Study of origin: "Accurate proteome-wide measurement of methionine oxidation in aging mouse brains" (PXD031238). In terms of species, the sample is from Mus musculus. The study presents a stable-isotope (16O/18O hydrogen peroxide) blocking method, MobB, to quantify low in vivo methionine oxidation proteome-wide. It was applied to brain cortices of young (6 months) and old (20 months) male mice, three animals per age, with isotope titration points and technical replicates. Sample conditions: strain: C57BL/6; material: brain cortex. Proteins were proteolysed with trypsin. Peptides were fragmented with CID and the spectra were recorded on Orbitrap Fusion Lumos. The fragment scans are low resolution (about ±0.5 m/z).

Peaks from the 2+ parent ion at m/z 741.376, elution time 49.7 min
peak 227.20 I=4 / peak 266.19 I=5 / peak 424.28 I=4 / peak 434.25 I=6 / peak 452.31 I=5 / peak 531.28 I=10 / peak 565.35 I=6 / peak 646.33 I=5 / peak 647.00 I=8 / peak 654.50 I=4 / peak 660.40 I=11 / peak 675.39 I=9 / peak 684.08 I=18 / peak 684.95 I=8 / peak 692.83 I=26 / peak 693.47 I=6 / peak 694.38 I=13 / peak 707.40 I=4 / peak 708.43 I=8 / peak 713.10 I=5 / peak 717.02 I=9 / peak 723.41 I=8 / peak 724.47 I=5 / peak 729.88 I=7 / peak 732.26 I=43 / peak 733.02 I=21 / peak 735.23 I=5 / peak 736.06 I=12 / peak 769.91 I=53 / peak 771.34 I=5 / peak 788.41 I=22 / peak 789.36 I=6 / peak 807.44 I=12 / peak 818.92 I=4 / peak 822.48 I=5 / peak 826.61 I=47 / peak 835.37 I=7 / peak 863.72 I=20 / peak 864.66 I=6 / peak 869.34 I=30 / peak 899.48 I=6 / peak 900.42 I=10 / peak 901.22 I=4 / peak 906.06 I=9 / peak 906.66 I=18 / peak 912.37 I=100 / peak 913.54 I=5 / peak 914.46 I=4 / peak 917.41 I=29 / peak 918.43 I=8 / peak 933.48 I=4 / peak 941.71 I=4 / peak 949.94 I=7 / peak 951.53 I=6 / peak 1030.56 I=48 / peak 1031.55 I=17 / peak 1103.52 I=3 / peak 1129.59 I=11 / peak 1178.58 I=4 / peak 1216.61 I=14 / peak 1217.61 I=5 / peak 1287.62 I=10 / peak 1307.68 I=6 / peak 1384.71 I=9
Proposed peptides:
* PPASVLEQEQVER	0.90
Mods: none | Monoisotopic mass: 1480.7522 Da | Bonds covered: 11 of 12 | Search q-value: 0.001 | From protein: Microtubule-associated protein 1A (Map1a, Q9QYR6) | Species: Mus musculus | Precursor neutral mass: 1480.737 Da | Cleavage: one end was not made by the enzyme | Stretches of unproven order: Q10-V11
Fragment ions:
peak 227.20 I=4 <?> / peak 266.19 I=5 <b3> / peak 424.28 I=4 <a5> / peak 434.25 I=6 <b5-H2O> / peak 452.31 I=5 <b5> / peak 531.28 I=10 <y4> / peak 565.35 I=6 <b6> / peak 646.33 I=5 <?> / peak 647.00 I=8 <?> / peak 654.50 I=4 <?> / peak 660.40 I=11 <y5> / peak 675.39 I=9 <?> / peak 684.08 I=18 <y12-H2O 2+> / peak 684.95 I=8 <?> / peak 692.83 I=26 <y12 2+> / peak 693.47 I=6 <?> / peak 694.38 I=13 <b7> / peak 707.40 I=4 <?> / peak 708.43 I=8 <?> / peak 713.10 I=5 <?> / peak 717.02 I=9 <?> / peak 723.41 I=8 <?> / peak 724.47 I=5 <?> / peak 729.88 I=7 <?> / peak 732.26 I=43 <precursor-H2O 2+> / peak 733.02 I=21 <?> / peak 735.23 I=5 <?> / peak 736.06 I=12 <?> / peak 769.91 I=53 <?> / peak 771.34 I=5 <y6-NH3> / peak 788.41 I=22 <y6> / peak 789.36 I=6 <y6 13C> / peak 807.44 I=12 <?> / peak 818.92 I=4 <?> / peak 822.48 I=5 <b8> / peak 826.61 I=47 <?> / peak 835.37 I=7 <?> / peak 863.72 I=20 <?> / peak 864.66 I=6 <?> / peak 869.34 I=30 <?> / peak 899.48 I=6 <y7-H2O> / peak 900.42 I=10 <y7-NH3> / peak 901.22 I=4 <?> / peak 906.06 I=9 <?> / peak 906.66 I=18 <?> / peak 912.37 I=100 <?> / peak 913.54 I=5 <?> / peak 914.46 I=4 <?> / peak 917.41 I=29 <y7> / peak 918.43 I=8 <y7 13C> / peak 933.48 I=4 <b9-H2O> / peak 941.71 I=4 <?> / peak 949.94 I=7 <?> / peak 951.53 I=6 <b9> / peak 1030.56 I=48 <y8> / peak 1031.55 I=17 <y8 13C> / peak 1103.52 I=3 <?> / peak 1129.59 I=11 <y9> / peak 1178.58 I=4 <b11> / peak 1216.61 I=14 <y10> / peak 1217.61 I=5 <y10 13C> / peak 1287.62 I=10 <y11> / peak 1307.68 I=6 <b12> / peak 1384.71 I=9 <y12>